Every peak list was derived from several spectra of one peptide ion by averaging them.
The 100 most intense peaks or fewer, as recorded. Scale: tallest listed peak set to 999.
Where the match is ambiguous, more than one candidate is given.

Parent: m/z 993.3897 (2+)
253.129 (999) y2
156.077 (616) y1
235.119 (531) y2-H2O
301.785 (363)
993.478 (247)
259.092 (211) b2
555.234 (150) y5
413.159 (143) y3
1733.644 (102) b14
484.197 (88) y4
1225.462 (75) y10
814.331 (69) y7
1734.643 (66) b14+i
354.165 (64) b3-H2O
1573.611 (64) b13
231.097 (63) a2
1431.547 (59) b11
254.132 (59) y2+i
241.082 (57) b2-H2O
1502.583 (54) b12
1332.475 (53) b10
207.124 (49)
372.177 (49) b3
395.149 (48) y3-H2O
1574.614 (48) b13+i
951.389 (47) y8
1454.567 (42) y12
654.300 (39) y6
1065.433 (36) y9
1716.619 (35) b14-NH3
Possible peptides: {"EELC(+57.02)TQC(+57.02)NHC(+57.02)VAAC(+57.02)PH": "99%"}
Elemental formula: C77H120N26O28S4
Calculated mass: 1984.7648 Da
Bond coverage: 13 of 15
Protein: Probable pyruvate-flavodoxin oxidoreductase (ydbK, P52647)
Protein positions: 686-701
Residues the ladder does not order: T5-Q6

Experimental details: The biological source of the sample is Escherichia coli. Fragment ions were generated by HCD.